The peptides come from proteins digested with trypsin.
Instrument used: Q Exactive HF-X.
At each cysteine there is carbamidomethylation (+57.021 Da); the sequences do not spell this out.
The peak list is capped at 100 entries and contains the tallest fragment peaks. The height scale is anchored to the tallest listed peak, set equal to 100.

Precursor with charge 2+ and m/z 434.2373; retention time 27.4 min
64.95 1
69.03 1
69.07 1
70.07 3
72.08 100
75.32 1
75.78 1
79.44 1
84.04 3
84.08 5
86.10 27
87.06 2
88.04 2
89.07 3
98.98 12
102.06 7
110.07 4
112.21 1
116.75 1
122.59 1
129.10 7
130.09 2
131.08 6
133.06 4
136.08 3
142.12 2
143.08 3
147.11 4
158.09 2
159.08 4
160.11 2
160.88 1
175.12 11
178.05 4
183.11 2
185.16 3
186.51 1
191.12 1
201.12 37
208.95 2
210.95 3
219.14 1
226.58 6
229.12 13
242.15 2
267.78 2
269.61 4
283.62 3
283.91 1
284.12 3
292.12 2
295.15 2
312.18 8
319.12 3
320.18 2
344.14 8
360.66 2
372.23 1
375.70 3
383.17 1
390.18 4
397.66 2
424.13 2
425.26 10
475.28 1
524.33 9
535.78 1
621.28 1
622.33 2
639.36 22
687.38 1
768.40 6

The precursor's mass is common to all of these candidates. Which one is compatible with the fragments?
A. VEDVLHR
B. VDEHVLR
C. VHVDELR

Answer A: VEDVLHR.

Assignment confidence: secure
Peaks accounted for: 72.08 immonium V, 201.12 a2, 86.10 immonium L/I, 639.36 y5, 229.12 b2, 175.12 y1, 425.26 y3, 524.33 y4, 312.18 y2, 344.14 b3, 102.06 immonium E, 768.40 y6, 110.07 immonium H, 84.04 immonium E-H2O, 375.70 y6-H2O++, 158.09 y1-NH3, 88.04 immonium D, 622.33 y5-NH3, 295.15 y2-NH3, 320.18 y5++